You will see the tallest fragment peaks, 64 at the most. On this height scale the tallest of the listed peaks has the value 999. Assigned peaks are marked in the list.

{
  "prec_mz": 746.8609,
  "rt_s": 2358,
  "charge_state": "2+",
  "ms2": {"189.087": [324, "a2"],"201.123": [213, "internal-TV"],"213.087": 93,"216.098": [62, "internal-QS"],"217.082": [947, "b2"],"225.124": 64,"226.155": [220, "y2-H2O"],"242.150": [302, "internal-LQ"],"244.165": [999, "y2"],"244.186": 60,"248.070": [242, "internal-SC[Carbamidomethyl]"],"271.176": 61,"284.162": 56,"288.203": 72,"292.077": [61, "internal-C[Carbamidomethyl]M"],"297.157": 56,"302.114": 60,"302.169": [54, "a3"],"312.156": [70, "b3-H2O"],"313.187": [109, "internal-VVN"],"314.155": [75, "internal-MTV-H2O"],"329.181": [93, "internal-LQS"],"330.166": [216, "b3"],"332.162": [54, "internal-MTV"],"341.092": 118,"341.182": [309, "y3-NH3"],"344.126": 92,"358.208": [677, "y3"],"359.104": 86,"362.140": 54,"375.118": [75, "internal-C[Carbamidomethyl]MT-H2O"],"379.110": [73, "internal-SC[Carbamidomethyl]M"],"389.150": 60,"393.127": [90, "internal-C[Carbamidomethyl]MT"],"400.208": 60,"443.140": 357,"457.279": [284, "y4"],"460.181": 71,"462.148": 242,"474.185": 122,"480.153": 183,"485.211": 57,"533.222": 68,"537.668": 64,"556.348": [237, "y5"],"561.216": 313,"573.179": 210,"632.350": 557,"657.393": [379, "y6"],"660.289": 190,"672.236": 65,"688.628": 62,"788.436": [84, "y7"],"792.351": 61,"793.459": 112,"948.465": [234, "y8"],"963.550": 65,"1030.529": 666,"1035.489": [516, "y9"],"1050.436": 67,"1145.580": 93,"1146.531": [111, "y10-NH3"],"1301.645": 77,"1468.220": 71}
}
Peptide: TDLQSC[Carbamidomethyl]MTVVNPK (confident, 99%)
Calculated mass: 1491.7062 Da | Error: +0.7 ppm | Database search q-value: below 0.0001 | From protein: Uncharacterized protein (LMXM_29_3680, E9B1E2)

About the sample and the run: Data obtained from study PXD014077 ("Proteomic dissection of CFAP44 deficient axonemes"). The biological source of the sample is Leishmania mexicana MHOM/GT/2001/U1103. The study asks how loss of the axonemal protein CFAP44 changes the protein composition of the Leishmania mexicana flagellar axoneme. Flagellar skeletons were purified from CFAP44 knockout promastigotes and the parental Cas9 T7 line and compared by label-free quantitative proteomics. The sample: strain: MHOM/GT/2001/U1103 Cas9 T7; material: flagellar skeletons (axonemes) of promastigotes; genotype: parental (Cas9 T7); extract: detergent- and salt-insoluble flagellar skeleton fraction. The digest was prepared with trypsin. Acquisition: HCD on Q Exactive.